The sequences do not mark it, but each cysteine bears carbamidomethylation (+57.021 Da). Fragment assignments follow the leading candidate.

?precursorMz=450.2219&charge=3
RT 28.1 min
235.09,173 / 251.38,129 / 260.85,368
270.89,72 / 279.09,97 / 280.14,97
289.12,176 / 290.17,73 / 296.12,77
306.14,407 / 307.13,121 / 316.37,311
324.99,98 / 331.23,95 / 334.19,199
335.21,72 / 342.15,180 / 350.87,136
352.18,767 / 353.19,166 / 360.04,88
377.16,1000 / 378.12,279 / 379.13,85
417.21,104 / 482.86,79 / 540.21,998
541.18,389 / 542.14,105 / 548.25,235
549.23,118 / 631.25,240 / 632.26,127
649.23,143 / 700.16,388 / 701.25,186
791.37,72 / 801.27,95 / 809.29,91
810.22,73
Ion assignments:
* 306.14 = y2
* 377.16 = y3
* 540.21 = y4
* 270.89 = y4^2+
* 700.16 = y5
* 350.87 = y5^2+
* 801.27 = y6
* 352.18 = b3
* 548.25 = b5
* 649.23 = b6
* 809.29 = b7
* 289.12 = y2-NH3
* 334.19 = b3-H2O
* 316.37 = b6-H2O^2+
* 791.37 = b7-H2O
* 353.19 = b3 isotope
* 378.12 = y3 isotope
* 541.18 = y4 isotope
* 701.25 = y5 isotope
Sequences that fit: {"TIHPVTCYAMR": "very strong"}
PTMs: only the fixed ones; Monoisotopic mass: 1347.6428 Da; Error: +0.8 ppm; Share of listed intensity explained: 70%; Source protein: Probable metallo-hydrolase YhfI (yhfI, O07607); Species: Bacillus subtilis; Precursor neutral mass: 1347.644 Da; Order not fixed by the main ion series: T1-H3, P4-V5, M10-R11

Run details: The sample comes from Bacillus subtilis subsp. subtilis NCIB 3610 = ATCC 6051 = DSM 10. Recorded for this sample: strain: NCIB 3610; material: pellicle biofilm cells; time: 32 h. Proteins were subjected to digestion with trypsin. The technique used to fragment the peptides was HCD. MS2 resolution: low (0.5 m/z tolerance).